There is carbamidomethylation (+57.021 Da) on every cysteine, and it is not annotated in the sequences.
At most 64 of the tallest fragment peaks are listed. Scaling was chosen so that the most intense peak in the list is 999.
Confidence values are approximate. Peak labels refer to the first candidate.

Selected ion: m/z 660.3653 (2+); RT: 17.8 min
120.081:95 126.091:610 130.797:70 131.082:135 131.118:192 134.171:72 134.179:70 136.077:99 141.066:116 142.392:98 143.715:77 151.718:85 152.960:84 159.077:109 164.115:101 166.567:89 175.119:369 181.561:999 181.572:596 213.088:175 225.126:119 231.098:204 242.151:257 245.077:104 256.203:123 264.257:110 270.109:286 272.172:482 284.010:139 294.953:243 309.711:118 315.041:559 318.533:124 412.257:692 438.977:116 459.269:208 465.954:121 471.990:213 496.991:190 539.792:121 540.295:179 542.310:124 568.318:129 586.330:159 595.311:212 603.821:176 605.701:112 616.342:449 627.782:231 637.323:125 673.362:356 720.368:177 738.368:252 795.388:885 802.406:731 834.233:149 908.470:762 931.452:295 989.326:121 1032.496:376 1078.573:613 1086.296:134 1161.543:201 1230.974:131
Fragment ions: [(175.12, "y(1)"), (272.17, "y(2)"), (637.32, "y(5)"), (738.37, "y(6)"), (795.39, "y(7)"), (908.47, "y(8)"), (1078.57, "y(9)"), (539.79, "y(9)^2"), (603.82, "y(10)^2"), (242.15, "b(2)"), (412.26, "b(3)"), (595.31, "y(10)-NH3^2"), (225.13, "b(2)-NH3"), (126.09, "imm(K(ac)-NH3)")]
Candidate peptides:
  LQK[+42.0106]LGTNNHPR: firm
PTMs: acetylation on K3 | Chemical formula: C56H94N20O17 | Share of listed intensity explained: 36% | Bonds covered: 8 of 10 | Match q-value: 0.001

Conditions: Species: Saccharomyces cerevisiae. The sample: material: cells; medium: medium lacking leucine and uracil. Peptides were generated by digestion with trypsin. Run on Orbitrap Eclipse, fragmented with HCD.